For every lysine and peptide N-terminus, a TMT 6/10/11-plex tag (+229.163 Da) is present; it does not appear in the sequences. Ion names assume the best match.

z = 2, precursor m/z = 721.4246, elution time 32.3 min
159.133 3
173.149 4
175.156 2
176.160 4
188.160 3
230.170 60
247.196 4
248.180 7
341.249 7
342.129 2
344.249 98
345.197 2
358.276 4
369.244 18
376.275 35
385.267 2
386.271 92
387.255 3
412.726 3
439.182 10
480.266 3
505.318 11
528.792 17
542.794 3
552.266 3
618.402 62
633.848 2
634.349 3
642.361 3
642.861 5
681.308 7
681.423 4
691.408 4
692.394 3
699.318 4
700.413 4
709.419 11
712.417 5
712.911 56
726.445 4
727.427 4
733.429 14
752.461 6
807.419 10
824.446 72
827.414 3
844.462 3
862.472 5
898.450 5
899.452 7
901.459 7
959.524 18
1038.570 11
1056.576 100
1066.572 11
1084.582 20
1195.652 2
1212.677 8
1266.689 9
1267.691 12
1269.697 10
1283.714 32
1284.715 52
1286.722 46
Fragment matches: 376.275 -> y1 +K, 505.318 -> y2 +E, 618.402 -> y3 +L, 733.429 -> y4 +D, 862.472 -> y5 +E, 959.524 -> y6 +P, 480.266 -> y6^2, 1056.576 -> y7 +P, 528.792 -> y7^2, 386.271 -> b1 +R, 709.419 -> b4 +PPE, 824.446 -> b5 +D, 412.726 -> b5^2, 1066.572 -> b7 +LE, 844.462 -> y5-18, 1038.570 -> y7-18, 691.408 -> b4-18, 692.394 -> b4-17, 807.419 -> b5-17, 358.276 -> a1, 681.423 -> a4, 712.417 -> parent-18^2, 712.911 -> parent-17^2, 342.129 -> int(PED), 439.182 -> int(PPED), 552.266 -> int(PPEDL), 681.308 -> int(PPEDLE), 230.170 -> cleaved tag
Best match: RPPEDLEK
Est. probability: 0.99
Mods: only the fixed ones; Explained intensity: 61%; Bond coverage: 7 of 7; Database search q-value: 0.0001; Measured neutral mass: 1440.835 Da; Order not fixed by the main ion series: none

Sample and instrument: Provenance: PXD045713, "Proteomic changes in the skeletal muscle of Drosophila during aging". The sample was prepared from Drosophila melanogaster. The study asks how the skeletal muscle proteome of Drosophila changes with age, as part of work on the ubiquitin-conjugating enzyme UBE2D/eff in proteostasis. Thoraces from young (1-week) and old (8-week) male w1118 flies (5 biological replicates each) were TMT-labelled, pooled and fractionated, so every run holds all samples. Conditions of this sample: run type: fraction series; strain: w1118; material: thorax (skeletal muscle), male; mixed conditions: age 1 week and 8 weeks; fraction: 6. Digested with trypsin. Which instrument and fragmentation? Orbitrap Fusion and HCD.